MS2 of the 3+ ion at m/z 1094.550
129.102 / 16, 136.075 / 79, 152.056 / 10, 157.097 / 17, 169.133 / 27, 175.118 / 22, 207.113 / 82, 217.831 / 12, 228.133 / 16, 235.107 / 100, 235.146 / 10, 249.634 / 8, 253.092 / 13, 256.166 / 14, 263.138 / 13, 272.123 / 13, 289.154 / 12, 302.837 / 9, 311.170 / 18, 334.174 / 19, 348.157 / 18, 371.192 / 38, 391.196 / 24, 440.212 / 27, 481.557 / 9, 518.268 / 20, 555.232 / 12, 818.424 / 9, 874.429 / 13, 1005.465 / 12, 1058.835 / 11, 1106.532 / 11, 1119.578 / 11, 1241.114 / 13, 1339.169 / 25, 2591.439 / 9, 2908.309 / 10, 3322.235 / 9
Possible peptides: {"AYVGVDPVNEPIPVRPTAHYTMGGIETNQR": "fairly confident"}
Modified residues: none
Formula: C144H225N41O45S
Monoisotopic mass: 3280.6299 Da
Explained intensity: 76%
Source protein: Fumarate reductase flavoprotein subunit (frdA, B4EWY7)
Residues: 338-367
Observed mass: 3280.628 Da
Order taken from the database: A1-Y2, V5-D6, P7-V8, N9-E10, P11-Y20, G23-E26, T27-Q29
Peak labels:
internal-VG-CO 129.102
immonium Y 136.075
internal-VG 157.097
y1 175.118
a2 207.113
internal-GGI 228.133
b2 235.107
internal-VGV 256.166
internal-YV 263.138
internal-GVD 272.123
internal-PVN 311.170
b3 334.174
internal-VGVD 371.192
b4 391.196
internal-PVNE 440.212
y4 518.268
y8 874.429
y9 1005.465
y10 1106.532
y20^2 1119.578
y22^2 1241.114
y24^2 1339.169

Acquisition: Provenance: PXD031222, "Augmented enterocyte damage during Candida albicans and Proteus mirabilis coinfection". The study covers Candida albicans and Proteus mirabilis HI4320. Conditions of this sample: strain: HI4320; medium: KBM cell culture medium; treatment: none (unconditioned medium); time: 5 h. Proteins were subjected to digestion with trypsin. Analysis was carried out on Q Exactive HF.